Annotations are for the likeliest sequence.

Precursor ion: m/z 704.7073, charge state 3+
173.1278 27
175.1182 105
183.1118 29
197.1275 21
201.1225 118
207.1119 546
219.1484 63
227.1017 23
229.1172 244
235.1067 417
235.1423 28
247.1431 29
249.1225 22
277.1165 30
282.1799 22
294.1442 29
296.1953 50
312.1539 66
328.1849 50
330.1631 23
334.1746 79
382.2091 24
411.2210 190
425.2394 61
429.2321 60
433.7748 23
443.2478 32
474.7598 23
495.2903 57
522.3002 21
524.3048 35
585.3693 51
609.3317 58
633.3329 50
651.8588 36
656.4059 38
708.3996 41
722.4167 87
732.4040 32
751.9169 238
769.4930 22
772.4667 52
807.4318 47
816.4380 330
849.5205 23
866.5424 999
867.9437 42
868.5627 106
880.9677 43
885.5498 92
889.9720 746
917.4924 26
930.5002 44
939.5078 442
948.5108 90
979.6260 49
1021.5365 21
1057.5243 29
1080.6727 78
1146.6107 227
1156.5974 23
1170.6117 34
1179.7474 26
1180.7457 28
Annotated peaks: 889.9720 is y15++, 207.1119 is a2, 939.5078 is y16++, 235.1067 is b2, 816.4380 is y14++, 751.9169 is y13++, 1146.6107 is y10, 201.1225 is internal SL, 175.1182 is y1, 948.5108 is y8, 722.4167 is y6, 334.1746 is b3, 312.1539 is internal ESL-H2O, 219.1484 is internal VF-CO, 609.3317 is y5, 807.4318 is y14-H2O++, 930.5002 is y8-H2O, 880.9677 is y15-H2O++, 708.3996 is y12++, 651.8588 is y11++, 277.1165 is internal FE, 247.1431 is internal VF, 183.1118 is internal SL-H2O, 173.1278 is internal SL-CO, 227.1017 is internal PE, 330.1631 is internal ESL, 474.7598 is y8++, 249.1225 is internal FT, 522.3002 is y4
Matches:
#1 AYVFESLRPTPELSFTVR [99%]
Mods: none | Calculated mass: 2111.1051 Da | Matched intensity: 60% | Bond coverage: 12 of 17 | Observed mass: 2111.100 Da | Order taken from the database: A1-Y2, P9-T10, P11-E12, F15-V17
Probably co-isolated: VEVTIPLAPVTLR (2+, m/z 704.43): 229.1172 is b2, 328.1849 is b3, 429.2321 is b4, 585.3693 is y5, 656.4059 is y6, 769.4930 is y7, 866.5424 is y8, 979.6260 is y9, 1080.6727 is y10, 1179.7474 is y11

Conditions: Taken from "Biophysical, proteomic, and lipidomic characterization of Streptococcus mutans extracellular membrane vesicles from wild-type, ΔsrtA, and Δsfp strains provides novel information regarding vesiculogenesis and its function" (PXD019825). The sample analysed here came from Streptococcus mutans serotype C. Experimental condition: material: cytoplasmic membrane; medium: Terleckyj defined medium; genotype: wild type. Peptides were produced with trypsin as the protease. The peptides were measured on Q Exactive HF.